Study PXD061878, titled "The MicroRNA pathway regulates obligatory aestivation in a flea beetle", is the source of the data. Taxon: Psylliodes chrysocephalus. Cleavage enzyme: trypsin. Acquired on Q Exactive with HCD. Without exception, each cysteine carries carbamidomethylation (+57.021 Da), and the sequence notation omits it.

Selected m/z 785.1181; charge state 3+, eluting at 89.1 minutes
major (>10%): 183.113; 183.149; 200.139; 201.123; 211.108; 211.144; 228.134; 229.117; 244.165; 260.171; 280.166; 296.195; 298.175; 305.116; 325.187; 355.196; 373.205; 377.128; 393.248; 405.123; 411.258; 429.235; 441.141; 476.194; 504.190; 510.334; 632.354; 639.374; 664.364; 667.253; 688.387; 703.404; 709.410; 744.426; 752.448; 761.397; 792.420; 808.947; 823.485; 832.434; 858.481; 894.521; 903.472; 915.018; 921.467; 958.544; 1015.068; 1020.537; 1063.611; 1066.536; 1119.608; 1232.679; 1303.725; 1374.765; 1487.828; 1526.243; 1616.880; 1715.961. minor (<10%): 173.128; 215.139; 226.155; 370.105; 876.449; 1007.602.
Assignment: INPLSLVEIAAIVVEQYKEPK
Certainty: 99%
PTMs: none
Intensity explained: 69%
Source protein: 26S proteasome non-ATPase regulatory subunit 13 (PSYICH_LOCUS3380, A0A9P0GA17)
Precursor neutral mass: 2352.332 Da
Order taken from the database: I1-N2, Y17-K18, P20-K21
Peak annotations: 958.544 y17++, 228.134 b2, 183.149 PL-CO internal, 903.472 y7-H2O, 244.165 y2, 709.410 y19+++, 1119.608 y9, 1063.611 y19++, 1020.537 y8, 1374.765 y12, 211.144 PL internal, 858.481 y15++, 1303.725 y11, 183.113 LS-H2O internal, 298.175 PLS internal, 211.108 b2-NH3, 639.374 PLSLVE internal, 808.947 y14++, 1232.679 y10, 921.467 y7, 325.187 b3, 1616.880 y14, 201.123 LS internal, 200.139 a2, 355.196 y3-H2O, 411.258 PLSL internal, 1015.068 y18++, 792.420 y6, 280.166 PLS-H2O internal, 664.364 y5, 915.018 y16++, 429.235 SLVE internal, 373.205 y3, 744.426 y13++, 1487.828 y13, 1715.961 y15, 229.117 VE internal, 173.128 LS-CO internal, 226.155 y2-H2O